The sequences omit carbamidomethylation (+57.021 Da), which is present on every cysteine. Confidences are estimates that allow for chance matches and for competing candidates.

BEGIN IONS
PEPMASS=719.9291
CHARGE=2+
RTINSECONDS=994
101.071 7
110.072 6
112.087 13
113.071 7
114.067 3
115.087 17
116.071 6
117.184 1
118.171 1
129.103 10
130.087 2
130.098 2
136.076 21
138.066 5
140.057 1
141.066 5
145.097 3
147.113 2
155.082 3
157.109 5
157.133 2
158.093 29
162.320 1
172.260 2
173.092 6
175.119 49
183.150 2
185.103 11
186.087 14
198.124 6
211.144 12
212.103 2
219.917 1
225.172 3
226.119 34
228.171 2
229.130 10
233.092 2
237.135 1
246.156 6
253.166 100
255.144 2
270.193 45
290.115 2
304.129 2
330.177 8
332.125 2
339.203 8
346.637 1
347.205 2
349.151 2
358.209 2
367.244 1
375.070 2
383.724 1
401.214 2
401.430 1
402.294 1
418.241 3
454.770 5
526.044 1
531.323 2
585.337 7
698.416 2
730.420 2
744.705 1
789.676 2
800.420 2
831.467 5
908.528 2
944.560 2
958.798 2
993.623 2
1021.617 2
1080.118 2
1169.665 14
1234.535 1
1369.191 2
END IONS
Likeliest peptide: LRPQITQAIATAR
Posterior probability: 99%
Formula: C62H111N21O18
Error: +1.4 ppm
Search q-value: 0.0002
Order taken from the database: L1-R2, Q7-A8
Labelled peaks:
ion	m/z
y1	175.119
y2	246.156
y3	347.205
y4	418.241
y5	531.323
y7	730.420
y8	831.467
y9	944.560
y11	1169.665
y11++	585.337
b2	270.193
b3	367.244
b8	908.528
b8++	454.770
b9	1021.617
y1-H2O	157.109
y1-NH3	158.093
y2-NH3	229.130
y3-NH3	330.177
y4-NH3	401.214
b2-NH3	253.166
a9	993.623
int(AT-CO)	145.097
int(AT-H2O)	155.082
int(AT)	173.092
int(PQ-CO)	198.124
int(PQ)	226.119
int(PQI)	339.203
immonium Q	101.071
immonium R-NH3	112.087

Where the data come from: The material is from Vibrio anguillarum. The enzyme used for digestion was trypsin. The measurements used Q Exactive as the mass spectrometer and HCD for fragmentation.